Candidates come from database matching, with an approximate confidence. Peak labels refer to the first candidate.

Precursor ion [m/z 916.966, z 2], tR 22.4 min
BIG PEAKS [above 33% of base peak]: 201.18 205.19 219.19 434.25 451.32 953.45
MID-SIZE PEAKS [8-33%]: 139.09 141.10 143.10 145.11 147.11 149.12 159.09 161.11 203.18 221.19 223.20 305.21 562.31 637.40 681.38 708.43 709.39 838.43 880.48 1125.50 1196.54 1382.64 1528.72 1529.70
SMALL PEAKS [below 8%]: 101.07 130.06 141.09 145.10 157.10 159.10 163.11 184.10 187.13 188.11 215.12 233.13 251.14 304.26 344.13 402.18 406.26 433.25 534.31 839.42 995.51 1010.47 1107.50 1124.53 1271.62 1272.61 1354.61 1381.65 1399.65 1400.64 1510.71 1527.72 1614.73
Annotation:
434.25,b1
451.32,y1
953.45,b5
708.43,y3
1125.50,b7
159.09,imm. W
562.31,b2
1196.54,b8
880.48,y5
838.43,b4
637.40,y2
1382.64,b9
709.39,b3
681.38,a3
534.31,a2
406.26,a1
995.51,y6
1271.62,y8
1399.65,y9
1107.50,b7-H2O
1354.61,a9
1381.65,y9-H2O
101.07,imm. Q
1010.47,b6
Interpretation: (itraq8)-EQFEDGDAWK(itraq8)
Probability correct: 0.99
Chemical formula: C68[13C]14H121N19[15N]2O26
Cleavages seen: 9 of 9
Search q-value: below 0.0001
Measured neutral mass: 1831.917 Da
Residues the ladder does not order: none

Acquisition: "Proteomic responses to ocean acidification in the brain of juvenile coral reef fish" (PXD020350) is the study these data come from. Taxonomy: Acanthochromis polyacanthus. Sample conditions: material: whole brain; time: juvenile, 5 weeks old; extract: protein, tryptic peptides, SCX fractionated; mixed channels: control and elevated CO2 (short-term, long-term, inter-generational) for sensitive and tolerant parental phenotypes. Proteolytic enzyme: trypsin. The peptides were measured on Q Exactive HF.